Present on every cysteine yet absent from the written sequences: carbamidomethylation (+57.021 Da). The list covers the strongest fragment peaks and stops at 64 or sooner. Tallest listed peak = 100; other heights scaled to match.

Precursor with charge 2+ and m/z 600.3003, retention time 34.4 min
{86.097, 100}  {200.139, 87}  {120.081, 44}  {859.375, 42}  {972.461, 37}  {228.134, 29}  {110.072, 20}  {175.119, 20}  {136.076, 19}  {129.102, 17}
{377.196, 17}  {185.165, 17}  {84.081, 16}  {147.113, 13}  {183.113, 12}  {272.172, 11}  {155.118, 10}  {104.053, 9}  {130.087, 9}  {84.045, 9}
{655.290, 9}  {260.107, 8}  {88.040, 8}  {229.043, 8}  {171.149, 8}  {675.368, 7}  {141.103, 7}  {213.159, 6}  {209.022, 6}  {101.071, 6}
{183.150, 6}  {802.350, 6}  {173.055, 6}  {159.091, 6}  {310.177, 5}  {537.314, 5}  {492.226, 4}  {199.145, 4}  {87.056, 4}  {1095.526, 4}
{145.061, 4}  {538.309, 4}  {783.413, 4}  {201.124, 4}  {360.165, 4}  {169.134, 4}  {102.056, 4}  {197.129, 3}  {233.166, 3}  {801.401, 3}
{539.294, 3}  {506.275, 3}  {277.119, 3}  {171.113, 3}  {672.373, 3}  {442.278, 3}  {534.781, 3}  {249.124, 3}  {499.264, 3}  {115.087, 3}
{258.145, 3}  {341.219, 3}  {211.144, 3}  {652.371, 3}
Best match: NIIGFYDMAR
Estimated confidence: firm, 99%
Theoretical neutral mass: 1198.5805 Da
Mass error: +4.6 ppm
Intensity explained: 60%
Bond coverage: 7 of 9
Neutral mass: 1198.586 Da
Order taken from the database: N1-I2, M8-A9
Assigned peaks: 175.119 [y1 +R]; 377.196 [y3 +MA]; 492.226 [y4 +D]; 655.290 [y5 +Y]; 802.350 [y6 +F]; 859.375 [y7 +G]; 972.461 [y8 +I]; 228.134 [b2 +NI]; 341.219 [b3 +I]; 360.165 [y3-17]; 87.056 [a1]; 200.139 [a2]; 171.113 [int. IG]; 86.097 [immonium L/I]; 88.040 [immonium D]; 104.053 [immonium M]; 120.081 [immonium F]; 136.076 [immonium Y]

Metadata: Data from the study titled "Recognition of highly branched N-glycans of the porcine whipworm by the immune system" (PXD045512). The sample under study is from Trichuris suis. Protein cleavage by trypsin. Instrument | Q Exactive.